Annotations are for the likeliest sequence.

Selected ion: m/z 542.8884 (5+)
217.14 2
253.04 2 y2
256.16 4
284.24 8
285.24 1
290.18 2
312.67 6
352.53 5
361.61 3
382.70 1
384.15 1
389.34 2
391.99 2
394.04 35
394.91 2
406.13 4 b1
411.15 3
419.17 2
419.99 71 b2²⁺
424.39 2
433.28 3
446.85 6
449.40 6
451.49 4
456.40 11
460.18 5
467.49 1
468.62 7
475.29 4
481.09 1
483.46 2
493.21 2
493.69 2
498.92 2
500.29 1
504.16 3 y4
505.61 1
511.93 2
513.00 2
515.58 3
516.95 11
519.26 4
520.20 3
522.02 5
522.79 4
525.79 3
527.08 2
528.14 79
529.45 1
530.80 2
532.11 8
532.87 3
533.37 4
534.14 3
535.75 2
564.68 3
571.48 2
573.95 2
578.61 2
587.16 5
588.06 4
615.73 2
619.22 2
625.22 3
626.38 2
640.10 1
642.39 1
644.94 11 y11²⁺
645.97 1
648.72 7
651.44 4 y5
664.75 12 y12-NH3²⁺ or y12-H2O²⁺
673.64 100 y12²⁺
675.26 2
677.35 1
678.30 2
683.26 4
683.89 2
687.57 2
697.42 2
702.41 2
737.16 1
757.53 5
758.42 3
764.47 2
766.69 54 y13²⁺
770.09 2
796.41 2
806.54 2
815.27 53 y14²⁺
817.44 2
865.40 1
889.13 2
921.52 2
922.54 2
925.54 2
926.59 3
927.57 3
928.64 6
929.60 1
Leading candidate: [TMTpro]-TK[TMTpro]PFPWGDGNHTLFHNPH
Estimated probability: 98%
Mods: a TMTpro tag on the N-terminus and a TMTpro tag on K2 | Elemental formula: C114[13C]14H182N30[15N]4O31 | Error: -0.2 ppm | Share of listed intensity explained: 46% | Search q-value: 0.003 | Protein match: Cytochrome c oxidase subunit 6A1, mitochondrial (Cox6a1, P43024) | Residues: 83-100 | Protein's organism: Mus musculus | Measured neutral mass: 2709.406 Da | Stretches of unproven order: P3-F4, D8-L13, H15-N16, P17-H18

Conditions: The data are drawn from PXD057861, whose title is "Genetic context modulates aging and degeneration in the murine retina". Sample source (organism): Mus musculus. Sample conditions: material: retina; mixed conditions: nine mouse strains at 4, 12 and 18 months, both sexes, plus pooled carrier channel. The digestion used trypsin. MS2 spectra: CID, acquired on Orbitrap Eclipse. Expect fragment mass errors of up to 0.5 m/z.